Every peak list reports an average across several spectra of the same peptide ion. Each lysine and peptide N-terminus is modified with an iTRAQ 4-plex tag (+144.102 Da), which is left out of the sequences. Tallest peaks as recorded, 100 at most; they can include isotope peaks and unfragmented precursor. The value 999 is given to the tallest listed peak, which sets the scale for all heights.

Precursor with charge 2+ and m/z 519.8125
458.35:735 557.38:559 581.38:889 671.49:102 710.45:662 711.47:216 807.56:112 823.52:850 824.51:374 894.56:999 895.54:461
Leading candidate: ALEVIHGR (99%)
Modified residues: only the fixed ones
Chemical formula: C43[13C]3H79N14[15N]O12
Calculated mass: 1037.6104 Da
Intensity explained: 74%
What each peak is: 458.35: b3, 557.38: b4, 581.38: y5, 710.45: y6, 711.47: y6 isotope, 807.56: b6, 823.52: y7, 824.51: y7 isotope

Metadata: Source species: Arabidopsis thaliana. The fragments were produced by CID. Low-resolution MS/MS; allow 0.5 m/z on fragment masses.